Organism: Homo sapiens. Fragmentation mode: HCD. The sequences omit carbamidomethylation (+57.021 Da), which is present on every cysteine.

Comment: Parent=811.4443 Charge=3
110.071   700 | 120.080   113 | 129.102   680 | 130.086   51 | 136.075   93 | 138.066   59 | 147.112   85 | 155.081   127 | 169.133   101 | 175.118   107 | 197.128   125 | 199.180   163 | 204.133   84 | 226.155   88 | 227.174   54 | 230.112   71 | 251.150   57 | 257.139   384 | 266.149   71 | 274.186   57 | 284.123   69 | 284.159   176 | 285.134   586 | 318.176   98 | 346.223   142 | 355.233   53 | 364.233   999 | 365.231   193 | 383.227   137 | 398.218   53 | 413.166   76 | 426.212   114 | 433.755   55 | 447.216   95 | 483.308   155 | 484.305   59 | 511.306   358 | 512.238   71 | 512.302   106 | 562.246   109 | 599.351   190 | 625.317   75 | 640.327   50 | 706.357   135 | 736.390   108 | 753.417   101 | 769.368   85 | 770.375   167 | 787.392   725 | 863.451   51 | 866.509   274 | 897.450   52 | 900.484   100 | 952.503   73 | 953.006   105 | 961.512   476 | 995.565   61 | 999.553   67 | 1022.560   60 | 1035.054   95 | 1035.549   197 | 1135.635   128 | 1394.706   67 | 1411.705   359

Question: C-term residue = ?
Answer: Lysine, K.

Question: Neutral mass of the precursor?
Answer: In daltons, 2431.311, from (m/z − 1.00728) × 3.

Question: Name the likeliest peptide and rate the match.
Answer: LIHFPVSVKPGEEVIPKDENGK (0.99)

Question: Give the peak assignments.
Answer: 110.071 Imm-H, 120.080 Imm-F, 129.102 y1-H2O, 130.086 y1-NH3, 147.112 y1, 155.081 int(PG), 169.133 int(PV-CO), 197.128 int(PV), 199.180 a2, 204.133 y2, 226.155 int(KP), 227.174 b2, 251.150 int(IH), 257.139 int(HF-CO), 266.149 int(PVS-H2O), 284.123 int(PGE), 284.159 int(PVS), 285.134 int(HF), 318.176 y3, 346.223 b3-H2O, 364.233 b3, 383.227 int(PVSV), 398.218 int(IHF), 413.166 int(PGEE), 447.216 y4, 483.308 a4, 511.306 b4, 562.246 y5, 625.317 int(PGEEVI), 706.357 y13 2+, 787.392 y7, 863.451 y16 2+, 900.484 y8, 952.503 y18-H2O 2+, 953.006 y18-NH3 2+, 961.512 y18 2+, 999.553 y9, 1035.054 y19 2+, 1035.549 y19 2+ isotope, 1411.705 y13